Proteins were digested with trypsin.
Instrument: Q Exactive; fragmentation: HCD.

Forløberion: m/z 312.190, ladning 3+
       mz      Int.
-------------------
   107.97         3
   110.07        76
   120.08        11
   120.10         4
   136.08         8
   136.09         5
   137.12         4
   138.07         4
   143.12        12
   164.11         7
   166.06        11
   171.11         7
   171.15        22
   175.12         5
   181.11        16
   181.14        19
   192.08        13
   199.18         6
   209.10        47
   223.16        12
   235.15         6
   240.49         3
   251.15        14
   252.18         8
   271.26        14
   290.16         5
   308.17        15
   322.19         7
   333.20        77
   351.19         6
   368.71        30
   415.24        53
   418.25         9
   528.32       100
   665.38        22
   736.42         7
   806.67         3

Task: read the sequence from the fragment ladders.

In neutral form, the 3+ precursor at m/z 312.190 has a mass of 933.548 Da.

Beginning at water plus a proton (19.018), read the y ions from the C-terminus:
y1 181.14: +162.12 = R(+6.02)
y2 252.18: +71.04 = A
y3 415.24: +163.06 = Y
y4 528.32: +113.08 = L/I
y5 665.38: +137.06 = H
y6 736.42: +71.04 = A
From: last y ion; to: whole peptide (MH+); difference: 198.14 = a gap consistent with V + V

From these steps alone: [gap 198.14]AHLYAR(+6.02). L is written for L/I.

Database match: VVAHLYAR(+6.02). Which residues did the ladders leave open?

VV accounts for the 198.14 gap (calc. 198.137).
Peptide mass: 933.549 Da (calculated).

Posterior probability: 99%
Annotation: 110.07 imm H | 136.08 imm Y | 143.12 int(VA-CO) | 164.11 y1-NH3 | 171.11 int(VA) | 171.15 a2 | 181.11 int(AH-CO) | 181.14 y1 | 209.10 int(AH) | 223.16 int(HL-CO) | 235.15 y2-NH3 | 251.15 int(HL) | 252.18 y2 | 308.17 int(VAH) | 322.19 int(AHL) | 333.20 y5 2+ | 368.71 y6 2+ | 415.24 y3 | 418.25 y7 2+ | 528.32 y4 | 665.38 y5 | 736.42 y6